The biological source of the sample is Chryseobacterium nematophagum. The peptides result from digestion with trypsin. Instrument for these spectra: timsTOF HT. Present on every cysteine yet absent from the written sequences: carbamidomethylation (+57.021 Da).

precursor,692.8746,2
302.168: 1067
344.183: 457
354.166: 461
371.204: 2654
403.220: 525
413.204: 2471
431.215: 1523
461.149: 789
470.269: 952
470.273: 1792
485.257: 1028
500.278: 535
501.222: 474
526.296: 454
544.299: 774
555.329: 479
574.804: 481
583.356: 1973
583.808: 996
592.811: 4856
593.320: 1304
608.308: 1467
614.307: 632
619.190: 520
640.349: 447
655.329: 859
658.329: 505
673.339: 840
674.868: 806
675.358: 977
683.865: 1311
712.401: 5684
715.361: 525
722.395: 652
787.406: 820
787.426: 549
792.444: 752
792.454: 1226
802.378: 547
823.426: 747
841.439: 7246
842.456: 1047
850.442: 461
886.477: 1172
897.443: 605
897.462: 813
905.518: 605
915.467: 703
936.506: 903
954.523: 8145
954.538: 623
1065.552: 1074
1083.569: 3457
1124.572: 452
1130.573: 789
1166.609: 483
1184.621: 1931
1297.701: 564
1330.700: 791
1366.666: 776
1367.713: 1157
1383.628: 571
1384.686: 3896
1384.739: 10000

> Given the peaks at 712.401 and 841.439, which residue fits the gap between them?
The separation is 129.038, consistent with glutamate (E) at residue mass 129.043.

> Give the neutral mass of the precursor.
Neutral mass: 1383.735 Da; formula: (m/z − 1.00728) × 2.

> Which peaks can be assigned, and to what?
371.20  y(3)
470.27  y(4)
583.36  y(5)
712.40  y(6)
841.44  y(7)
954.52  y(8)
1083.57  y(9)
1184.62  y(10)
592.81  y(10)++
1297.70  y(11)
302.17  b(3)
431.22  b(4)
544.30  b(5)
673.34  b(6)
802.38  b(7)
915.47  b(8)
823.43  y(7)-H2O
936.51  y(8)-H2O
1065.55  y(9)-H2O
1166.61  y(10)-H2O
583.81  y(10)-H2O++
640.35  y(11)-H2O++
413.20  b(4)-H2O
655.33  b(6)-H2O
897.46  b(8)-H2O
403.22  a(4)
683.87  precursor-H2O++
1384.74  precursor
344.18  internal-LTE
485.26  internal-LEEL
501.22  internal-ELEE

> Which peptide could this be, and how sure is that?
SLTELEELVHSK
Probability correct: 99%